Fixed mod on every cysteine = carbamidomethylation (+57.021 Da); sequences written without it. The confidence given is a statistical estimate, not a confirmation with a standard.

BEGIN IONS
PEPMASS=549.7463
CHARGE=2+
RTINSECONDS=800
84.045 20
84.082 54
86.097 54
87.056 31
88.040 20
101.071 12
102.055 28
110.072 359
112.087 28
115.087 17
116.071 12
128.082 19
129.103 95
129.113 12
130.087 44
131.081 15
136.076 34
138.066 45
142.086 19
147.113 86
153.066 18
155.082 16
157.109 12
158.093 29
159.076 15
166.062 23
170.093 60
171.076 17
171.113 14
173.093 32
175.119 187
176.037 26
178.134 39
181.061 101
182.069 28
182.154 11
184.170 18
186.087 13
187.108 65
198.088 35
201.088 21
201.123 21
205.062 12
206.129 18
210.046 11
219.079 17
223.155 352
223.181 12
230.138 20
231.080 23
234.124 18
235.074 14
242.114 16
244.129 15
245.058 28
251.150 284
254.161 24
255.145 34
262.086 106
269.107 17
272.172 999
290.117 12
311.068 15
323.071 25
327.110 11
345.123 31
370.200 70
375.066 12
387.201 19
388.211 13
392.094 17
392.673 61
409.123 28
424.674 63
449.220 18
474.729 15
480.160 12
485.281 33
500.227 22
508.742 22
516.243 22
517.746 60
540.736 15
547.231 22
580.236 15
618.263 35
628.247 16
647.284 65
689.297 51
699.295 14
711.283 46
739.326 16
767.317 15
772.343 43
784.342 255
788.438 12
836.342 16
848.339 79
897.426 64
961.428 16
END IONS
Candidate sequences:
1. HLHMEM(ox)ER | 75%
2. HLHM(ox)EMER | 25%
From protein: Large ribosomal subunit protein uL6 (rpl-9, Q95Y90); Taxon: Caenorhabditis elegans
Peak annotations under the best match: 84.045: imm(E-H2O), 86.097: imm(L/I), 102.055: imm(E), 110.072: imm(H), 112.087: imm(R-NH3), 129.113: imm(R), 157.109: y1-H2O, 158.093: y1-NH3, 175.119: y1, 223.155: a2, 251.150: b2, 370.200: b3-H2O, 388.211: b3, 392.673: y6-CH4SO²⁺, 424.674: y6²⁺, 516.243: y4-CH4SO, 517.746: p-CH4SO²⁺, 540.736: p-H2O²⁺, 580.236: y4, 647.284: y5-CH4SO, 711.283: y5, 784.342: y6-CH4SO, 848.339: y6, 897.426: y7-CH4SO, 961.428: y7
Another precursor seems to contribute: NM(ox)M(ox)AACDPR (2+), giving 262.086: b2, 272.172: y2, 387.201: y3, 409.123: b3, 480.160: b4, 547.231: y4, 836.342: y7

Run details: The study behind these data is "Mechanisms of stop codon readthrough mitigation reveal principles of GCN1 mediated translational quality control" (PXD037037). The study covers Caenorhabditis elegans and Homo sapiens. Enzyme: trypsin. The spectra come from Q Exactive HF, and fragmentation was by HCD.